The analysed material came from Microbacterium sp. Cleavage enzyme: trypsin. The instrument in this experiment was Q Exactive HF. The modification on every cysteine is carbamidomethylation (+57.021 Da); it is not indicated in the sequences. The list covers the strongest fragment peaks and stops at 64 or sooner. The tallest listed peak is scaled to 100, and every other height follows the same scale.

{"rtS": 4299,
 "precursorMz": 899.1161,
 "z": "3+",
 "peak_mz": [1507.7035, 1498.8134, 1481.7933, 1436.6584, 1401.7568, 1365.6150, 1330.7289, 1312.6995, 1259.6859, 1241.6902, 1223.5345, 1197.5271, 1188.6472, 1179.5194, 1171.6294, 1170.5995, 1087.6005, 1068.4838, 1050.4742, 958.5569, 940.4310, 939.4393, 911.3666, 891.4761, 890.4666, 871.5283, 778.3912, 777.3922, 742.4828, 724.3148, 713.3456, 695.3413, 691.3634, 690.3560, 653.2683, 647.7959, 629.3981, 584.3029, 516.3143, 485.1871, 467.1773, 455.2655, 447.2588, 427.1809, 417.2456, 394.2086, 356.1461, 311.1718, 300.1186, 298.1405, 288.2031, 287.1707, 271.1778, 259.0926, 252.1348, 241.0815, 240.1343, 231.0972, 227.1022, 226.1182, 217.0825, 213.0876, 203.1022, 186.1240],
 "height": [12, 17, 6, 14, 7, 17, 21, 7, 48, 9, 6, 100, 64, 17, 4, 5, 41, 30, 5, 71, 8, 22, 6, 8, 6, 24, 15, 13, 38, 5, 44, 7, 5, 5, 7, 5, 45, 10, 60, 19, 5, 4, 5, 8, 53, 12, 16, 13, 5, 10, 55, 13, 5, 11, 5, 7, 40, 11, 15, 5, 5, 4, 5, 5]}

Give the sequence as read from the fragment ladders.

Precursor record: m/z 899.1161 | charge 3+ | neutral mass 2694.326 Da.

Reading the y ions from the C-terminus, with water plus a proton (19.018) as the start:
y2 288.2031: +269.1853 = maybe L/I + R; order not shown
y3 417.2456: +129.0425 = E
y4 516.3143: +99.0687 = V
y5 629.3981: +113.0838 = L/I
y6 742.4828: +113.0847 = L/I
y7 871.5283: +129.0455 = E
y8 958.5569: +87.0286 = S
y9 1087.6005: +129.0436 = E
y10 1188.6472: +101.0467 = T
y11 1259.6859: +71.0387 = A
y12 1330.7289: +71.0430 = A
y13 1401.7568: +71.0279 = A
y14 1498.8134: +97.0566 = P
Going from the last y ion to the whole peptide (MH+): 1196.52 = a gap (residues unknown)

b series, N-terminal end first, starting from the mass of a proton (1.007):
b2 186.1240: +185.1167 = maybe G + K; order not shown
b3 287.1707: +101.0467 = T
b5 455.2655: +168.0948 = maybe A + P; order not shown
b6 584.3029: +129.0374 = E
b7 713.3456: +129.0427 = E
b9 939.4393: +226.0937 = maybe E + P; order not shown
b10 1068.4838: +129.0445 = E
b11 1197.5271: +129.0433 = E
b13 1365.6150: +168.0879 = maybe A + P; order not shown
b14 1436.6584: +71.0434 = A
b15 1507.7035: +71.0451 = A

Together the steps give {185.1167}T{168.0948}EE{226.0937}EEPAAATESELLVE{269.1853}, with each open stretch written as its mass. I and L are not distinguished.

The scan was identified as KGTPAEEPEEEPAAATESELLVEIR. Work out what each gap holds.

Gap 185.1167 -> KG (185.116)
Gap 168.0948 -> PA (168.090)
Gap 226.0937 -> PE (226.095)
Gap 269.1853 -> IR (269.185)
The peptide's calculated mass is 2694.324 Da.

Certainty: 99%
Explained peaks: 1197.5271: b11; 958.5569: y8; 1188.6472: y10; 516.3143: y4; 288.2031: y2; 417.2456: y3; 1259.6859: y11; 629.3981: y5; 713.3456: b7; 1087.6005: y9; 240.1343: internal PAA; 742.4828: y6; 1068.4838: b10; 871.5283: y7; 939.4393: b9; 1330.7289: y12; 485.1871: internal EEPE; 1179.5194: b11-H2O; 1498.8134: y14; 1365.6150: b13; 356.1461: internal EEP; 227.1022: internal EP; 1436.6584: b14; 287.1707: b3; 311.1718: internal PAAA; 1507.7035: b15; 259.0926: internal EE; 231.0972: internal TE; 584.3029: b6; 298.1405: internal PAE; 427.1809: internal PAEE; 695.3413: b7-H2O; 1312.6995: y12-H2O; 1401.7568: y13; 241.0815: internal EE-H2O; 1481.7933: y14-NH3; 271.1778: y2-NH3; 647.7959: b12++; 1050.4742: b10-H2O; 203.1022: internal TE-CO; 217.0825: internal ES; 186.1240: b2; 455.2655: b5; 213.0876: internal TE-H2O; 1171.6294: y10-NH3